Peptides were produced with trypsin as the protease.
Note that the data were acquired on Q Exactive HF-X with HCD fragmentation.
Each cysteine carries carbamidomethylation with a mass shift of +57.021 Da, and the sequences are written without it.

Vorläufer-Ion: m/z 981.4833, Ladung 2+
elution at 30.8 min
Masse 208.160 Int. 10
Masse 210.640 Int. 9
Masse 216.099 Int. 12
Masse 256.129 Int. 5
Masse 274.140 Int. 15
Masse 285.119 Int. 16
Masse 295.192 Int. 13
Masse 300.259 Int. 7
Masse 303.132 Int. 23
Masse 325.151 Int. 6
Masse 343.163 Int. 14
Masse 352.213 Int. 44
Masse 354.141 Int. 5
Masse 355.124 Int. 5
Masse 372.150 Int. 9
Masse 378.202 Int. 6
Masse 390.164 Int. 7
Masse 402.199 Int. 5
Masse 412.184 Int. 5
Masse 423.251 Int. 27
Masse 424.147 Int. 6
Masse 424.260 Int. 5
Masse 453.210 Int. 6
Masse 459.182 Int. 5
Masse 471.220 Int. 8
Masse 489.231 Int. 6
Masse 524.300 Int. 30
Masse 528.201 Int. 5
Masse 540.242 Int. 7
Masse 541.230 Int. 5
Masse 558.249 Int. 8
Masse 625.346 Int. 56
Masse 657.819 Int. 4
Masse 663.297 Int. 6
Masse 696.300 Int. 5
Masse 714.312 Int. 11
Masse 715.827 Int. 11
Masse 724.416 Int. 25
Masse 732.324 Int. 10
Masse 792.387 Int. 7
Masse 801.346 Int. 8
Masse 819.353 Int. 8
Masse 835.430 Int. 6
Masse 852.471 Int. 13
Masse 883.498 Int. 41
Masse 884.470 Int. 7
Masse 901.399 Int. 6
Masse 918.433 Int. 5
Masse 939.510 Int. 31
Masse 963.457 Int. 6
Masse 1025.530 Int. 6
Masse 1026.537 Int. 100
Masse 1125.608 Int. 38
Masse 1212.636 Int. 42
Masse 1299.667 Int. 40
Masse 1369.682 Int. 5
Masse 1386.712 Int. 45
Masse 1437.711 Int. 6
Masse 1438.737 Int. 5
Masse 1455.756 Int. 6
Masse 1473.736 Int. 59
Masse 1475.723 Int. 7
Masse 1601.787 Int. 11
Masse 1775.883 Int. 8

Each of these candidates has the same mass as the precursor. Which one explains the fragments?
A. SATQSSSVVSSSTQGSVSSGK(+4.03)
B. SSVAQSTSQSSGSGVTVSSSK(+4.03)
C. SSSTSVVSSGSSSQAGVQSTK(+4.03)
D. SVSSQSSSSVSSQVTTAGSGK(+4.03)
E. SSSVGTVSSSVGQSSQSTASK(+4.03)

Best fit: D

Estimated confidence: very high
Marked peaks: y2 = 208.160 | int. SQ = 216.099 | b3-H2O = 256.129 | b3 = 274.140 | int. SSQ-H2O = 285.119 | y3 = 295.192 | int. SSQ = 303.132 | b4-H2O = 343.163 | y4 = 352.213 | int. SSQS = 390.164 | int. VSSQ = 402.199 | y5 = 423.251 | b5-H2O = 471.220 | b5 = 489.231 | y6 = 524.300 | b6-H2O = 558.249 | y7 = 625.346 | b7 = 663.297 | y8 = 724.416 | b8-H2O = 732.324 | b9-H2O = 819.353 | y9 = 852.471 | y10 = 939.510 | y11 = 1026.537 | y12 = 1125.608 | y13 = 1212.636 | y14 = 1299.667 | y15-NH3 = 1369.682 | y15 = 1386.712 | y16 = 1473.736 | y17 = 1601.787